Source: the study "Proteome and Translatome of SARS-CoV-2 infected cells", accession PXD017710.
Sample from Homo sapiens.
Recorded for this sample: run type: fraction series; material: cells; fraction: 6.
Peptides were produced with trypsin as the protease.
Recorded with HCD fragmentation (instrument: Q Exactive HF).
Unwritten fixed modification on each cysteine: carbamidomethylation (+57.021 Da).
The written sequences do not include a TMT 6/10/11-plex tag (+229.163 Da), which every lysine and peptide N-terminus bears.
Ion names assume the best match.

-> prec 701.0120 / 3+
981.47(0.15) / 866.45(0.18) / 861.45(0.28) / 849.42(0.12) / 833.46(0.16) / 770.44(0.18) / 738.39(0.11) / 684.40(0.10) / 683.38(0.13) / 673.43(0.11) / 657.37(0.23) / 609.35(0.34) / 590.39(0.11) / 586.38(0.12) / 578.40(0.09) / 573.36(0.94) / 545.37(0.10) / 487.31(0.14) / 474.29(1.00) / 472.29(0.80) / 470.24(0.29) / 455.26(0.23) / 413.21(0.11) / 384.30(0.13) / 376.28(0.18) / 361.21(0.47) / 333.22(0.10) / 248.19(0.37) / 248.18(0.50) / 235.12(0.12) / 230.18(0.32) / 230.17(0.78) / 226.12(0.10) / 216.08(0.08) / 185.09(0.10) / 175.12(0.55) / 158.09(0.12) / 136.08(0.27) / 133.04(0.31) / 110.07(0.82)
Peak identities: H immonium 110.07, C(cam) immonium 133.04, y1-NH3 158.09, y1 175.12, internal PS 185.09, whole tag 230.17, internal HP 235.12, a1 333.22, b1 361.21, y4-NH3 455.26, y4 472.29, b2 474.29, a3 545.37, b3 573.36, y5 609.35, b4-NH3 684.40, y6 738.39, a5 833.46, y7-NH3 849.42, b5 861.45, y7 866.45, y8 981.47
Proposed peptide: MLVQCMQDQEHPSIR - secure
PTMs: only the fixed ones
Elemental formula: C84[13C]4H146N25[15N]O27S3
Monoisotopic mass: 2100.0117 Da
Mass error: +1.2 ppm
Intensity explained: 70%
Bond coverage: 10 of 14
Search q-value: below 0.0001
Protein's organism: Homo sapiens
Stretches of unproven order: Q4-C5, M6-Q7, P12-I14